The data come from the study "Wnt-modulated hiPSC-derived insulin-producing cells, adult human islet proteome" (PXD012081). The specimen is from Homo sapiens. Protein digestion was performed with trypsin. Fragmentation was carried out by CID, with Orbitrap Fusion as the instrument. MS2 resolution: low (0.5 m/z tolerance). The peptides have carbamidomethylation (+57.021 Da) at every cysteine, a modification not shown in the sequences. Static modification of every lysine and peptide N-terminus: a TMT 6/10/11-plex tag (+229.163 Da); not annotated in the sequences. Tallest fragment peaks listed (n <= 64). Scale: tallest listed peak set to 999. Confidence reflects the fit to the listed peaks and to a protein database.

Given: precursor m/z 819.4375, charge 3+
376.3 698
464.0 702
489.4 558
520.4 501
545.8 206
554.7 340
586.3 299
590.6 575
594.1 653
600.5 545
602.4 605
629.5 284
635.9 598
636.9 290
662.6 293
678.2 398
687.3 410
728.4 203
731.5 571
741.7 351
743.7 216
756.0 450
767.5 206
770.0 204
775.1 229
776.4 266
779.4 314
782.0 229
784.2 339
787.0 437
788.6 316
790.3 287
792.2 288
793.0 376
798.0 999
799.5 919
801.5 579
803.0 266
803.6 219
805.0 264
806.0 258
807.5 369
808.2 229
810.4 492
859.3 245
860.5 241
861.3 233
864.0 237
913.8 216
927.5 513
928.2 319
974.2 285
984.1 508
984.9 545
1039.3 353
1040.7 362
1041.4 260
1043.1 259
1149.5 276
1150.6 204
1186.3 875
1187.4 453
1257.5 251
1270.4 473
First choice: LGHELM[+15.9949]LCAPDDQELLK
Est. probability: 0.99
Error: +2.0 ppm; Bonds covered: 11 of 16; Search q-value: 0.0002; From protein: HAUS augmin-like complex subunit 7 (HAUS7, Q99871); Protein positions: 102-118; Neutral mass: 2455.291 Da; Order not shown by the fragments: L1-L5, P10-D11
Labelled peaks:
y1: 376.3
b6^2: 464.0
y2: 489.4
b7^2: 520.4
y8^2: 594.1
b8^2: 600.5
y3: 602.4
y9^2: 629.5
b9^2: 635.9
y4: 731.5
b11^2: 741.7
b5: 779.4
b12-H2O^2: 790.3
b12^2: 799.5
b14^2: 928.2
b15^2: 984.9
b16^2: 1041.4